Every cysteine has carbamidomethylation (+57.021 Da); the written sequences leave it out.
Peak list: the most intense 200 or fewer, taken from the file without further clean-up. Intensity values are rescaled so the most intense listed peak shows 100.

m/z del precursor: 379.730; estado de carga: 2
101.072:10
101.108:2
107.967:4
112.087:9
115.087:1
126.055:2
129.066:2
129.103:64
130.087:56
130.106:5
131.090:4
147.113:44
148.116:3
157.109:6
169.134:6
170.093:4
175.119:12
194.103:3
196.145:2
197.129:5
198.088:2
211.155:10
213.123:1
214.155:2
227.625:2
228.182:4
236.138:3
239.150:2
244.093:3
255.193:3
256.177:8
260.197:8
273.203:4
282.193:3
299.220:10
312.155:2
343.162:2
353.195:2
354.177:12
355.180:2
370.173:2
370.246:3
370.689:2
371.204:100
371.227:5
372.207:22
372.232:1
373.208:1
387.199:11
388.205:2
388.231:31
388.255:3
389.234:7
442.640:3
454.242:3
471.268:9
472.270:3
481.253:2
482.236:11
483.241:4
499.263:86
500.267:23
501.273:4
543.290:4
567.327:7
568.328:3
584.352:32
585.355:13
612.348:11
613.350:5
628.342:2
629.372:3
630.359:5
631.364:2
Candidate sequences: {"QNKAGLK": "50%"}
Neutral mass: 757.445 Da
Ions assigned:
101.072	a1
101.108	K immonium
129.066	int. AG
129.103	y1-H2O
130.087	y1-NH3
130.106	y1-H2O 13C
131.090	y1-NH3 13C
147.113	y1
148.116	y1 13C
260.197	y2
353.195	b3-H2O
354.177	b3-NH3
355.180	b3-NH3 13C
370.246	y4-H2O
371.204	b3
371.227	y4-NH3
372.207	b3 13C
372.232	y4-NH3 13C
373.208	b3 13C2
388.255	y4
471.268	a5
472.270	a5 13C
481.253	b5-H2O
482.236	b5-NH3
483.241	b5-NH3 13C
499.263	b5
500.267	b5 13C
501.273	b5 13C2
584.352	a6
585.355	a6 13C
612.348	b6
613.350	b6 13C

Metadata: The biological source of the sample is Rattus norvegicus. The sample: method: nanoLC-MS/MS, data-dependent acquisition, label-free. Proteins were proteolysed with trypsin.